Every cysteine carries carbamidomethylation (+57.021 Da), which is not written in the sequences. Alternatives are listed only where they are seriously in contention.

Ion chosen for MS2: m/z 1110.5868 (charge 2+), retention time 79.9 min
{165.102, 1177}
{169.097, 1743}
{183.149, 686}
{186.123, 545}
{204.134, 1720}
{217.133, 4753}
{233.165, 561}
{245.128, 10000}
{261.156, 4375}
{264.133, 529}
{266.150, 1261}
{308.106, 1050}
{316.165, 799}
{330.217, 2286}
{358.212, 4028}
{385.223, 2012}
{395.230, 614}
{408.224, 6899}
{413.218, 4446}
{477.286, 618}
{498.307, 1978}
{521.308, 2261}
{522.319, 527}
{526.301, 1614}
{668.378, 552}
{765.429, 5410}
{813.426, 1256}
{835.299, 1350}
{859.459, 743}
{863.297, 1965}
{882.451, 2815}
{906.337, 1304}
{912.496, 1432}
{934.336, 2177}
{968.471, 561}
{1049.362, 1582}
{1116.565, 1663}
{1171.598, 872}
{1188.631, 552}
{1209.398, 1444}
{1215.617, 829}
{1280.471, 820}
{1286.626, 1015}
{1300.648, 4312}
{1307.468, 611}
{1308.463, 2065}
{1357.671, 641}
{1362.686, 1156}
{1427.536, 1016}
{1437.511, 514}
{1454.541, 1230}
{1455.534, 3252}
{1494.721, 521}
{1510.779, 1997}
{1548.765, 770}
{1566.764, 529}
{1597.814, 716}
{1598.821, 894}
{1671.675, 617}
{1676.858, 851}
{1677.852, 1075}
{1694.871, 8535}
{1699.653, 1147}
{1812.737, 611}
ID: PAPFIPSPIPSPHPAYAFWK
Reliability: 0.90
Lower-ranked matches: none
Precursor mass error: +1.0 ppm; Explained intensity: 35%; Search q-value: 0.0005; Neutral mass: 2219.159 Da; Residues the ladder does not order: P1-A2, P8-I9, P10-S11, P12-H13, P14-K20
Peak assignments:
- y15, 1694.87
- b4, 413.22
- y11, 1300.65
- int(PFI), 358.21
- y7, 882.45
- a4, 385.22
- y13, 1510.78
- a5, 498.31
- b2, 169.10
- y9, 1116.57
- b5, 526.30
- b3, 266.15
- y15-NH3, 1677.85
- y14 13C, 1598.82
- y15-H2O, 1676.86
- y2-NH3, 316.17
- y14, 1597.81
- int(IPSP), 395.23

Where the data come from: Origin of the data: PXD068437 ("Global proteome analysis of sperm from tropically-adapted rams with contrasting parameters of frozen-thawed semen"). Taxon: Ovis aries. Experimental condition: strain: hair sheep. The protease used was trypsin. Instrument | Q Exactive Plus.